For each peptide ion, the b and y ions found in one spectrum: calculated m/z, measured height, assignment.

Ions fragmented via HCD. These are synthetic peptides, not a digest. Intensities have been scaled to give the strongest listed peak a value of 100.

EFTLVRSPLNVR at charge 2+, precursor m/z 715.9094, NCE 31
moz 175.119; i 88; label y(1)
moz 274.187; i 10; label y(2)
moz 277.118; i 28; label b(2)
moz 378.166; i 32; label b(3)
moz 388.230; i 4; label y(3)
moz 421.254; i 3; label y(7)^2+
moz 470.788; i 5; label y(8)^2+
moz 491.250; i 11; label b(4)
moz 501.314; i 2; label y(4)
moz 522.298; i 2; label b(9)^2+
moz 527.330; i 7; label y(9)^2+
moz 577.854; i 8; label y(10)^2+
moz 579.319; i 4; label b(10)^2+
moz 590.318; i 5; label b(5)
moz 598.367; i 32; label y(5)
moz 628.854; i 3; label b(11)^2+
moz 651.388; i 100; label y(11)^2+
moz 685.399; i 67; label y(6)
moz 746.420; i 20; label b(6)
moz 833.452; i 11; label b(7)
moz 841.500; i 3; label y(7)
moz 940.569; i 2; label y(8)
moz 1043.588; i 11; label b(9)
moz 1157.631; i 19; label b(10)
moz 1256.700; i 20; label b(11)

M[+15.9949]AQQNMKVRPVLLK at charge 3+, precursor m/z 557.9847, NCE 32
moz 147.113; i 100; label y(1)
moz 219.080; i 15; label b(2)
moz 260.197; i 16; label y(2)
moz 347.138; i 7; label b(3)
moz 412.789; i 4; label y(7)^2+
moz 476.837; i 6; label y(8)^2+
moz 542.357; i 5; label y(9)^2+
moz 552.276; i 7; label b(9)^2+
moz 569.402; i 4; label y(5)
moz 599.379; i 18; label y(10)^2+
moz 650.337; i 8; label b(11)^2+
moz 663.408; i 30; label y(11)^2+
moz 706.879; i 17; label b(12)^2+
moz 725.503; i 4; label y(6)
moz 727.437; i 33; label y(12)^2+
moz 762.956; i 25; label y(13)^2+
moz 824.572; i 8; label y(7)
moz 952.667; i 6; label y(8)

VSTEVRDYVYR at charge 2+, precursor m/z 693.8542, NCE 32
moz 175.119; i 100; label y(1)
moz 187.108; i 14; label b(2)
moz 338.182; i 15; label y(2)
moz 417.198; i 9; label b(4)
moz 436.225; i 6; label y(6)^2+
moz 437.251; i 7; label y(3)
moz 485.759; i 81; label y(7)^2+
moz 550.280; i 6; label y(8)^2+
moz 600.314; i 80; label y(4)
moz 600.804; i 13; label y(9)^2+
moz 644.320; i 12; label y(10)^2+
moz 715.341; i 23; label y(5)
moz 787.394; i 54; label b(7)
moz 871.442; i 3; label y(6)
moz 950.458; i 16; label b(8)
moz 1049.526; i 30; label b(9)
moz 1212.589; i 27; label b(10)

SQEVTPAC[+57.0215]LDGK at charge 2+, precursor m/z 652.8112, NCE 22
moz 204.134; i 5; label y(2)
moz 216.098; i 71; label b(2)
moz 319.161; i 6; label y(3)
moz 345.140; i 51; label b(3)
moz 380.687; i 1; label y(7)^2+
moz 431.210; i 1; label y(8)^2+
moz 432.245; i 3; label y(4)
moz 444.209; i 45; label b(4)
moz 545.257; i 40; label b(5)
moz 545.266; i 40; label y(10)^2+
moz 592.276; i 4; label y(5)
moz 609.295; i 2; label y(11)^2+
moz 663.313; i 1; label y(6)
moz 760.366; i 100; label y(7)
moz 861.413; i 98; label y(8)
moz 960.482; i 44; label y(9)
moz 986.461; i 1; label b(9)
moz 1089.525; i 71; label y(10)
moz 1101.488; i 2; label b(10)

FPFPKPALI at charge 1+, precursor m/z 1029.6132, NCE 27
moz 245.128; i 32; label b(2)
moz 392.197; i 21; label b(3)
moz 413.276; i 51; label y(4)
moz 617.345; i 66; label b(5)
moz 638.424; i 100; label y(6)
moz 785.492; i 15; label y(7)

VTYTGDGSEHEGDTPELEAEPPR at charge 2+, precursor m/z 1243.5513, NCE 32
moz 175.119; i 18; label y(1)
moz 201.123; i 5; label b(2)
moz 272.172; i 32; label y(2)
moz 364.187; i 1; label b(3)
moz 369.224; i 100; label y(3)
moz 465.234; i 2; label b(4)
moz 498.267; i 7; label y(4)
moz 569.304; i 21; label y(5)
moz 637.283; i 3; label b(6)
moz 698.347; i 13; label y(6)
moz 781.336; i 1; label b(8)
moz 788.866; i 11; label y(14)^2+
moz 811.431; i 12; label y(7)
moz 896.903; i 1; label y(16)^2+
moz 910.379; i 3; label b(9)
moz 925.414; i 18; label y(17)^2+
moz 940.473; i 3; label y(8)
moz 982.927; i 3; label y(18)^2+
moz 1011.438; i 8; label y(19)^2+
moz 1037.526; i 39; label y(9)
moz 1047.438; i 13; label b(10)
moz 1061.962; i 8; label y(20)^2+
moz 1138.574; i 33; label y(10)
moz 1143.493; i 7; label y(21)^2+
moz 1176.480; i 12; label b(11)
moz 1194.017; i 3; label y(22)^2+
moz 1233.502; i 3; label b(12)
moz 1253.601; i 5; label y(11)
moz 1310.622; i 34; label y(12)
moz 1348.529; i 12; label b(13)
moz 1439.665; i 21; label y(13)
moz 1449.576; i 5; label b(14)
moz 1576.724; i 12; label y(14)
moz 1705.766; i 2; label y(15)
moz 1792.798; i 2; label y(16)
moz 1849.820; i 2; label y(17)
moz 1917.798; i 2; label b(18)

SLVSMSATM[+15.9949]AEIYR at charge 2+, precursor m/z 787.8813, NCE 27
moz 175.119; i 8; label y(1)
moz 201.123; i 86; label b(2)
moz 300.192; i 27; label b(3)
moz 338.182; i 18; label y(2)
moz 387.224; i 14; label b(4)
moz 451.266; i 16; label y(3)
moz 518.264; i 5; label b(5)
moz 580.309; i 14; label y(4)
moz 594.773; i 7; label y(10)^2+
moz 605.296; i 4; label b(6)
moz 638.289; i 7; label y(11)^2+
moz 651.346; i 17; label y(5)
moz 687.823; i 7; label y(12)^2+
moz 777.381; i 3; label b(8)
moz 798.381; i 16; label y(6)
moz 899.429; i 53; label y(7)
moz 970.466; i 42; label y(8)
moz 1057.498; i 100; label y(9)
moz 1188.539; i 40; label y(10)
moz 1275.571; i 94; label y(11)
moz 1374.639; i 12; label y(12)

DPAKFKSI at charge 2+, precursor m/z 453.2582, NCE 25
moz 132.102; i 4; label y(1)
moz 213.087; i 5; label b(2)
moz 219.134; i 9; label y(2)
moz 284.124; i 5; label b(3)
moz 311.700; i 1; label y(5)^2+
moz 344.195; i 1; label b(6)^2+
moz 347.218; i 5; label y(6)^2+
moz 387.711; i 6; label b(7)^2+
moz 395.745; i 100; label y(7)^2+
moz 412.219; i 3; label b(4)
moz 494.297; i 6; label y(4)
moz 559.287; i 3; label b(5)
moz 622.392; i 7; label y(5)
moz 687.382; i 4; label b(6)
moz 693.429; i 8; label y(6)
moz 774.414; i 2; label b(7)
moz 790.482; i 1; label y(7)

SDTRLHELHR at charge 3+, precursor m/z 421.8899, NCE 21
moz 175.119; i 34; label y(1)
moz 203.066; i 19; label b(2)
moz 213.135; i 4; label y(3)^2+
moz 277.656; i 21; label y(4)^2+
moz 312.178; i 26; label y(2)
moz 346.185; i 14; label y(5)^2+
moz 355.683; i 81; label b(6)^2+
moz 420.204; i 91; label b(7)^2+
moz 425.262; i 64; label y(3)
moz 460.215; i 3; label b(4)
moz 476.746; i 16; label b(8)^2+
moz 480.778; i 10; label y(7)^2+
moz 531.302; i 100; label y(8)^2+
moz 545.275; i 32; label b(9)^2+
moz 554.305; i 81; label y(4)
moz 573.299; i 13; label b(5)
moz 588.815; i 41; label y(9)^2+
moz 710.358; i 18; label b(6)
moz 839.401; i 4; label b(7)
moz 952.485; i 8; label b(8)